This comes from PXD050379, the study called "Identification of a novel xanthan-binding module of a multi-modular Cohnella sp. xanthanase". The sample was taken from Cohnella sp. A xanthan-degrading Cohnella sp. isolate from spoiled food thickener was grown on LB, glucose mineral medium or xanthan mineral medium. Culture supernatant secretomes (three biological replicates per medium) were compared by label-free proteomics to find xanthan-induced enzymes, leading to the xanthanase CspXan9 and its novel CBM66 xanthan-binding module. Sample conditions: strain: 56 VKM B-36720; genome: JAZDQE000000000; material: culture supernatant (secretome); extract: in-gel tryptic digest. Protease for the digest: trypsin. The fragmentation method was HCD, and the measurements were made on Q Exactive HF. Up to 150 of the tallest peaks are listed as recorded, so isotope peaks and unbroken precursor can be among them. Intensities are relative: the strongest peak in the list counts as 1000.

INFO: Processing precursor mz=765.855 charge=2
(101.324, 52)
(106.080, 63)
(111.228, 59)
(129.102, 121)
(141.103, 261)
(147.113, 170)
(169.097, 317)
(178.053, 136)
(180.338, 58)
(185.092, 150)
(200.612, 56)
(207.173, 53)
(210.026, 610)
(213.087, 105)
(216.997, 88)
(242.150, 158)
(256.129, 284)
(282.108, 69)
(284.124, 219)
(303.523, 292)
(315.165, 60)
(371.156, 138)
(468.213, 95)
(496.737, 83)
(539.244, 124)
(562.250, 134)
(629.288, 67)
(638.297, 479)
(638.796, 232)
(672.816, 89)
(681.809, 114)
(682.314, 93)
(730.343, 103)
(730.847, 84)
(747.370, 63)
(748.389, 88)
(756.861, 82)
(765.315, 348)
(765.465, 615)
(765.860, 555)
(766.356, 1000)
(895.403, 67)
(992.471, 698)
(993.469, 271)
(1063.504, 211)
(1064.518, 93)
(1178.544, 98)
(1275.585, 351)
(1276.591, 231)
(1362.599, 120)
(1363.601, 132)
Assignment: APSPDAPSFVNEGDK (highly likely)
Modifications: none
Monoisotopic mass: 1529.6998 Da
Matched intensity: 71%
Bond coverage: 9 of 14
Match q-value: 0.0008
From protein: Biotin carboxyl carrier protein of acetyl-CoA carboxylase (accB, A0ABT6THP1)
Position in protein: 94-108
Order taken from the database: S8-V10, N11-D14
Assigned peaks:
129.102  y1-H2O
141.103  a2
147.113  y1
169.097  b2
185.092  int. PS
213.087  int. PD
256.129  b3
284.124  int. PDA
371.156  int. SPDA
468.213  b5
496.737  y9²⁺
539.244  b6
562.250  y5
629.288  y12-H2O²⁺
638.297  y12²⁺
638.796  y12²⁺+i
672.816  y13-H2O²⁺
681.809  y13²⁺
682.314  y13²⁺+i
730.343  y14²⁺
730.847  y14²⁺+i
756.861  precursor-H2O²⁺
765.860  precursor²⁺
766.356  precursor²⁺+i
895.403  y8
992.471  y9
993.469  y9+i
1063.504  y10
1178.544  y11
1275.585  y12
1276.591  y12+i
1362.599  y13
1363.601  y13+i